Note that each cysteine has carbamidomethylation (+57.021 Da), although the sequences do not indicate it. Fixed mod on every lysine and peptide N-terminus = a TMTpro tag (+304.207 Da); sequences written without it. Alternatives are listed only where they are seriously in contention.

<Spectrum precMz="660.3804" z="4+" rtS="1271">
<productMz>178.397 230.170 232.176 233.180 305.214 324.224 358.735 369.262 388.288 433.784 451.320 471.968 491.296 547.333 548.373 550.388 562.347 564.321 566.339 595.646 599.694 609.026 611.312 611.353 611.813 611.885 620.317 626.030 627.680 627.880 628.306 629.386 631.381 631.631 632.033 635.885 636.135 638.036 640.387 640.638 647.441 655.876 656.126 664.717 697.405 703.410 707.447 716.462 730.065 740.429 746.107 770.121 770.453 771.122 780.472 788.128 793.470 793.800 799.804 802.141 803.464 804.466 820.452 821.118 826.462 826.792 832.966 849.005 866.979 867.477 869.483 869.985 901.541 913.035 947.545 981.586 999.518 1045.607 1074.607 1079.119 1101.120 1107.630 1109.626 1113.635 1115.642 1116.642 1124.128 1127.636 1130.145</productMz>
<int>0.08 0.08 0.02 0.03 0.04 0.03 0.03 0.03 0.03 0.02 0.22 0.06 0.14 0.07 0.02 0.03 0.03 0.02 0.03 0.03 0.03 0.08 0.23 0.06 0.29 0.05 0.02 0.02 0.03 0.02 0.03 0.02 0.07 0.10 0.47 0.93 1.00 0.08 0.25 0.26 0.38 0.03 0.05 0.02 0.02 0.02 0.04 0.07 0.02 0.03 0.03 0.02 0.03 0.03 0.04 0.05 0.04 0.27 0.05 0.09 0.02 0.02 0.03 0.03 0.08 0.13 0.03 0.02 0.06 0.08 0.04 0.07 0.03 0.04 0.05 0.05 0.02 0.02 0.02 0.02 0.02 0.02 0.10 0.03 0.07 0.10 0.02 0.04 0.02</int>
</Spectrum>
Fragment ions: intact tag = 305.214, y3^2 = 324.224, y4-H3PO4^2 = 358.735, b1^2 = 369.262, b2^2 = 433.784, y1 = 451.320, b4^3 = 471.968, b3^2 = 491.296, b6^3 = 547.333, y2 = 550.388, y8-H3PO4^2 = 564.321, b7^3 = 566.339, b8^3 = 609.026, p-H3PO4^4 = 635.885, p-H3PO4^4 isotope = 636.135, y3 = 647.441, p-H2O^4 = 655.876, p-NH3^4 = 656.126, b4^2 = 707.447, y4-H3PO4 = 716.462, b11^3 = 730.065, y9-H3PO4^2 = 780.472, y9-H2O^2 = 820.452, b7^2 = 849.005, y6-H3PO4 = 901.541, b8^2 = 913.035, b9-H3PO4^2 = 947.545, b3 = 981.586, y6 = 999.518, b11-H3PO4^2 = 1045.607, y8-H3PO4 = 1127.636
Peptide candidates:
  KEDKPEGQS[Phospho]PVK (almost certain)
Molecular formula: C89[13C]28H197N20[15N]8O36P
Theoretical neutral mass: 2637.4885 Da
From protein: (E3-independent) E2 ubiquitin-conjugating enzyme (UBE2O, Q9C0C9)
Position in protein: 888-899
Precursor neutral mass: 2637.492 Da
Order not shown by the fragments: P5-E6

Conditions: Organism of origin: Homo sapiens. Conditions of this sample: extract: phosphopeptide enrichment (Fe-NTA). For digestion, trypsin was used. Acquisition: HCD on Orbitrap Fusion Lumos.